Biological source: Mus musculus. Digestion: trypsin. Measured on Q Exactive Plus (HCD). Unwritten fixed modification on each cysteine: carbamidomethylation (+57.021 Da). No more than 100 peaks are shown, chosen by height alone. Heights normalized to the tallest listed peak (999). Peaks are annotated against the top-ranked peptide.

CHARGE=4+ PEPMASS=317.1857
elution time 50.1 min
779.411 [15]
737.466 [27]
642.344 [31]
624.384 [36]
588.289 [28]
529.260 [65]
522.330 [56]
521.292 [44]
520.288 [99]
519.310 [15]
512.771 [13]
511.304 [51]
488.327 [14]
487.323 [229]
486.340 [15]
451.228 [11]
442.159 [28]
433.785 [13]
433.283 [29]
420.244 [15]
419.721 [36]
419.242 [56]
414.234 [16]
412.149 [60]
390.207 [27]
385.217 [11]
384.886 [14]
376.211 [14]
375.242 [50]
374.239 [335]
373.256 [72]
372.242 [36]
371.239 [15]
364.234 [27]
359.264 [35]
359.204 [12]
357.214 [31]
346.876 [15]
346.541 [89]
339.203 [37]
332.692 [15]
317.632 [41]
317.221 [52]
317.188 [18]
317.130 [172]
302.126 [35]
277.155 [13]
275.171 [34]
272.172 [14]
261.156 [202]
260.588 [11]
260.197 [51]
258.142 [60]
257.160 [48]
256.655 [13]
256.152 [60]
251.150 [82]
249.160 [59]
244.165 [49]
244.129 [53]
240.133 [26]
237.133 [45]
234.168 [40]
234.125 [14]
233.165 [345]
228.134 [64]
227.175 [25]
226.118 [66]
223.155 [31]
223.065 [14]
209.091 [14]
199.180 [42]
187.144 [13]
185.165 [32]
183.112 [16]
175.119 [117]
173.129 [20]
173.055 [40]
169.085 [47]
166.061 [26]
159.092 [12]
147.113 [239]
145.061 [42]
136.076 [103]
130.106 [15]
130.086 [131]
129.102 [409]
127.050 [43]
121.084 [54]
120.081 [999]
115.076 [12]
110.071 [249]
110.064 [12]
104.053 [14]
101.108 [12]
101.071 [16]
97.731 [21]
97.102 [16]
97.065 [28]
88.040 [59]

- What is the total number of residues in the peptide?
  The peptide has 11 residues.

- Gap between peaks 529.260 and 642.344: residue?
  That is a gap of 113.084, so it matches leucine or isoleucine (L/I) (residue mass 113.084).

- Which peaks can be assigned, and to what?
  y1 +K	147.11
y2 +Q	275.17
y3 +V	374.24
y4^2 +H	256.15
y5 +I	624.38
y6 +L	737.47
y7^2 +K	433.28
y9^2 +GD	519.31
y9^3	346.54
y10^3 +D	384.89
b5	529.26
b6 +L	642.34
y1-H2O	129.10
y1-NH3	130.09
y2-H2O	257.16
y3-NH3	357.21
a3	258.14
prec^4	317.19
int(LIH)	364.23
int(GDKL)	414.23
immonium D	88.04
immonium Q	101.07
immonium K	101.11
immonium H	110.07
y1-H2O isotope	130.11
y4^2 isotope	256.66
y9^3 isotope	346.88
y3 isotope	375.24
y10^3 isotope	385.22
y7^2 isotope	433.79

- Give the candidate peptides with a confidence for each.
  1. LDGDKLIHVQK | firm

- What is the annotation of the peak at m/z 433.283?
  m/z 433.283 represents y7^2, namely the last 7 residues (KLIHVQK), charge 2+.